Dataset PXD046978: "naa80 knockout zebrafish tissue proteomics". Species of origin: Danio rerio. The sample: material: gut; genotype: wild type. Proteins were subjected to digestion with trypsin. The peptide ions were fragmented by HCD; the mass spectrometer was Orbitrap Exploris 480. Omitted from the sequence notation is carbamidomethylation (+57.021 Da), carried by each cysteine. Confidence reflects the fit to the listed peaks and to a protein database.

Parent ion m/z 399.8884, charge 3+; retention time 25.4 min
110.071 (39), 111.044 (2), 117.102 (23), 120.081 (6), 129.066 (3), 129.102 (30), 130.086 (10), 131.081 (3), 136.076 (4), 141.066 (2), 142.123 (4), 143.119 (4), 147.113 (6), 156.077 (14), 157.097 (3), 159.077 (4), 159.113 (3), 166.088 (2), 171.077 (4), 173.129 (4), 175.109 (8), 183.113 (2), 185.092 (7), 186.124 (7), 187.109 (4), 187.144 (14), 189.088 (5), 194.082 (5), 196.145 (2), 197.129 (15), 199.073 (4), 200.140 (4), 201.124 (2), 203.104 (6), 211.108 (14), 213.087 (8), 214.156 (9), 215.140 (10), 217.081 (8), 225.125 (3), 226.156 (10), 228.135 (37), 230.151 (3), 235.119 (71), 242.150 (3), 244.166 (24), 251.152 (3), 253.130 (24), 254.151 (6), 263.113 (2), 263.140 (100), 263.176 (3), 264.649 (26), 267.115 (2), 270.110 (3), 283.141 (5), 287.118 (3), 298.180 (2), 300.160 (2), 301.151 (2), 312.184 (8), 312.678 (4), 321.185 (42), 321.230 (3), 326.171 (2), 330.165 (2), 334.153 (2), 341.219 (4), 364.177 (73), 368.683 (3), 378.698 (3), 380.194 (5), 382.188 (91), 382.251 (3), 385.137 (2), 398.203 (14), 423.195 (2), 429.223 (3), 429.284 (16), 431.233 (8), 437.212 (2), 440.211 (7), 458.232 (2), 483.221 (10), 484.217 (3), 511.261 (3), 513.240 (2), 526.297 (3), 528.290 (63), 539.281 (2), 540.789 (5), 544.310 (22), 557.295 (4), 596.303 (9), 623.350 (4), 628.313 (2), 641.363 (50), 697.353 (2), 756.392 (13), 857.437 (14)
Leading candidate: VQITDPDGKPK
Est. probability: 0.99
PTMs: none
Theoretical neutral mass: 1196.6401 Da
Precursor error: +2.7 ppm
Share of listed intensity explained: 31%
Cleavages seen: 8 of 10
Observed mass: 1196.643 Da
Ion assignments:
y1 +K	147.113
y2 +P	244.166
y4 +GK	429.284
y5 +D	544.310
y6 +P	641.363
y6^2+	321.185
y7 +D	756.392
y7^2+	378.698
y8 +T	857.437
y8^2+	429.223
b2 +VQ	228.135
b3 +I	341.219
b5 +TD	557.295
y1-H2O	129.102
y1-NH3	130.086
y2-H2O	226.156
y5-H2O	526.297
y6-H2O	623.350
y6-H2O^2+	312.184
y10-H2O^2+	540.789
b2-NH3	211.108
b5-H2O	539.281
a2	200.140
int PDG	270.110
int DGK	301.151
int ITD	330.165
int DPDG	385.137
int PDGK	398.203